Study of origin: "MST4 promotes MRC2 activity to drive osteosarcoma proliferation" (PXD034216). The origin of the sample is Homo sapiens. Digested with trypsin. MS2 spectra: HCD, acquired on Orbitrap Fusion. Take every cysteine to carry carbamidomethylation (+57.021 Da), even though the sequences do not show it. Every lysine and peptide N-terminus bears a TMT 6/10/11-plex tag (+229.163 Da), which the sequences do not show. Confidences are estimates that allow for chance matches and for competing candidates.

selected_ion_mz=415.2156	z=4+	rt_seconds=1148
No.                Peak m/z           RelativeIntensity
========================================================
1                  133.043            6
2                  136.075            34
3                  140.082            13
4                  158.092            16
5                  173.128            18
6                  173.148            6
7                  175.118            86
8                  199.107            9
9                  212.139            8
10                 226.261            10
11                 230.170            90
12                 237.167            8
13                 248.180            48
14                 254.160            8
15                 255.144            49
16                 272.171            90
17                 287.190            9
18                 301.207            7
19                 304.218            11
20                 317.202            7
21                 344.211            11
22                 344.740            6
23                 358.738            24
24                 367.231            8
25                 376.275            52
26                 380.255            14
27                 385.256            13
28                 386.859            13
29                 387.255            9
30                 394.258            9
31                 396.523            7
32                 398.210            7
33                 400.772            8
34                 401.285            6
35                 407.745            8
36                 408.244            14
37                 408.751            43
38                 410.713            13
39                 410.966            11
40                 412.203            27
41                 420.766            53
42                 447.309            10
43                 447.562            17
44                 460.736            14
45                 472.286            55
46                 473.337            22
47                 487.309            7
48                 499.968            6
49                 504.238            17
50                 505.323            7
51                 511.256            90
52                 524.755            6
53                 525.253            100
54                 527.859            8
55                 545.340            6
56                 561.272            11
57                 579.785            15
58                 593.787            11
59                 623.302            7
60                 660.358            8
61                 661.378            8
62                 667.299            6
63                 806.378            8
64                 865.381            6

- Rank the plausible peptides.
  GCGYRPEHSIPR (confidence 0.99)

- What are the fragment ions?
  * 525.253 = b7²⁺
* 272.171 = y2
* 230.170 = tag ion
* 175.118 = y1
* 472.286 = y4
* 255.144 = y2-NH3
* 136.075 = immonium Y
* 412.203 = b5²⁺
* 504.238 = b3
* 158.092 = y1-NH3
* 460.736 = b6²⁺
* 385.256 = y3
* 410.713 = parent-H2O⁴⁺
* 593.787 = b8²⁺
* 410.966 = parent-NH3⁴⁺
* 287.190 = b1
* 806.378 = b5-NH3
* 254.160 = y2-H2O
* 133.043 = immonium C(cam)
* 667.299 = b4

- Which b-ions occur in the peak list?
  b1, b3, b4, b5, b6, b7 and b8.

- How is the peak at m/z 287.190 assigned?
  That's b1 at m/z 287.190, in other words the first residue (G), charge 1+.